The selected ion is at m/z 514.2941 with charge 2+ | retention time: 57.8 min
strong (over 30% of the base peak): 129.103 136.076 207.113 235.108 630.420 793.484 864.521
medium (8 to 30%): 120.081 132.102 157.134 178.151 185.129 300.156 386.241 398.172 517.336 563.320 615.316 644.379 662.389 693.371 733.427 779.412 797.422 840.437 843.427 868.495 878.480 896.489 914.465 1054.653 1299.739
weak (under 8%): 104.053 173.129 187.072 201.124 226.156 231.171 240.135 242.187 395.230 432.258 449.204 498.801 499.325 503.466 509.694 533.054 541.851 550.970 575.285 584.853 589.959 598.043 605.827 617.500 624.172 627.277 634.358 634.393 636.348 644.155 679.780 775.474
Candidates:
1. YAYLKGTVL | 0.99
PTMs: none; Calculated monoisotopic mass: 1026.5750 Da; Precursor error: -1.3 ppm; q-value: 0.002; Protein match: Nuclear receptor subfamily 0 group B member 1 (NR0B1, P51843); Protein positions: 378-386; Order taken from the database: K5-T7
Marked peaks: [(132.10, "y(1)"), (231.17, "y(2)"), (517.34, "y(5)"), (630.42, "y(6)"), (793.48, "y(7)"), (864.52, "y(8)"), (235.11, "b(2)"), (398.17, "b(3)"), (797.42, "b(7)"), (896.49, "b(8)"), (499.33, "y(5)-H2O"), (775.47, "y(7)-H2O"), (779.41, "b(7)-H2O"), (878.48, "b(8)-H2O"), (207.11, "a(2)"), (868.50, "a(8)"), (173.13, "int TV-CO"), (201.12, "int TV"), (242.19, "int LK"), (386.24, "int KGTV"), (136.08, "immonium Y")]

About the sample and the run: Species of origin: Homo sapiens. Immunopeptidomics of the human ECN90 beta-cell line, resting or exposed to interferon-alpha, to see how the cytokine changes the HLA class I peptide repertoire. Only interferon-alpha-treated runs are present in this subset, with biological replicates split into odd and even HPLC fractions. A protease was not used on the sample before the peptides were measured. The peptides were measured on Q Exactive HF.